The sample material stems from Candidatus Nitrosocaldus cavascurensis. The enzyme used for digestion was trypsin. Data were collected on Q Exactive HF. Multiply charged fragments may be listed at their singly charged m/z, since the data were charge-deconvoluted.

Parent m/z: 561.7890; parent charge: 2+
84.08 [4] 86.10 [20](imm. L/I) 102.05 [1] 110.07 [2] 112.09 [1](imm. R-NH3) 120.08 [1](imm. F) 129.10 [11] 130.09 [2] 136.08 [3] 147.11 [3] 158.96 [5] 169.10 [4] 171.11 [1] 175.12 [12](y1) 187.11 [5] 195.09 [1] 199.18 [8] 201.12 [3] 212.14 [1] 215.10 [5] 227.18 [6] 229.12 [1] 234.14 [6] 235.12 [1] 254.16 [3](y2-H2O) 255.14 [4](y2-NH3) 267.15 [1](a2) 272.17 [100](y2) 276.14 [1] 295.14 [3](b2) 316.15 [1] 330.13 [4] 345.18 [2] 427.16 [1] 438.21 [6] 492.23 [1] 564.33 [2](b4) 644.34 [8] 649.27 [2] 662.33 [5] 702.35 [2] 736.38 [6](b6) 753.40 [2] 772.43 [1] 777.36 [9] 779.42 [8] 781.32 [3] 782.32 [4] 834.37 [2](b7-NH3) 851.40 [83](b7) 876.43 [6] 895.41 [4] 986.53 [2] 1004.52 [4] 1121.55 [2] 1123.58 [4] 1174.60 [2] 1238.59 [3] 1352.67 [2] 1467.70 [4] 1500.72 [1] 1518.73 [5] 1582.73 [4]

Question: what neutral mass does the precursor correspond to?
Neutral mass: 1121.563 Da; formula: (m/z − 1.00728) × 2.

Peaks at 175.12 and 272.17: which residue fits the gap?
It works out to 97.05, which fits proline (P) (residue mass 97.05).

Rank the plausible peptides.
{"FFIRGDDPR": 0.99}

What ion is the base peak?
You are looking at y2 at m/z 272.17, which corresponds to the last 2 residues (PR), charge 1+.